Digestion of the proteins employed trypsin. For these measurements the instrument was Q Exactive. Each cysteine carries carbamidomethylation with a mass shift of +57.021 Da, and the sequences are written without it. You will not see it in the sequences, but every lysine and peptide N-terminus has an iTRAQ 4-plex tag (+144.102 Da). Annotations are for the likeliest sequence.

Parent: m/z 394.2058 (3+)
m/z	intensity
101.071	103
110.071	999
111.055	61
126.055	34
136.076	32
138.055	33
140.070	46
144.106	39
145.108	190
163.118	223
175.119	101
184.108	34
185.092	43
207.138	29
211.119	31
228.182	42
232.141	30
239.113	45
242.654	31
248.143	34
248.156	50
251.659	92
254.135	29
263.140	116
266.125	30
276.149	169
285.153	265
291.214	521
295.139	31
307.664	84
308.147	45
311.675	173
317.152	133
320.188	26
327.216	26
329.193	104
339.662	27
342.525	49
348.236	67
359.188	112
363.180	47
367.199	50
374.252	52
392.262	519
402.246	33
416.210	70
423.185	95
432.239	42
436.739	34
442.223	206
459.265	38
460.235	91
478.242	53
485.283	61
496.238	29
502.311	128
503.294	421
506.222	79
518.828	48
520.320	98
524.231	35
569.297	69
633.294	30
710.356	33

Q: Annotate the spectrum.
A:
ion	m/z
y1	291.214
y2	392.262
y3	520.320
y4++	329.193
b1	276.149
b2	423.185
b3	524.231
y2-H2O	374.252
y3-H2O	502.311
y3-NH3	503.294
y3-H2O++	251.659
y4-H2O++	320.188
b2-CH4SO	359.188
b3-CH4SO	460.235
b3-H2O	506.222
a1	248.156
a3	496.238
int(TH-CO)	211.119
int(TH)	239.113
int(HQ)	266.125
imm Q	101.071
imm H	110.071
whole tag	145.108

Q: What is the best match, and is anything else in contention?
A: MM[Oxidation]THQTK, firm, 98%

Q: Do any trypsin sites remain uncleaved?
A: No site was missed.

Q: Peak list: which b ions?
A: b1, b2 and b3.

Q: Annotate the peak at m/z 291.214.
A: The peak at m/z 291.214 is y1: the last residue (K), charge 1+.

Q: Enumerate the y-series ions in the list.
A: y1, y2, y3 and y4.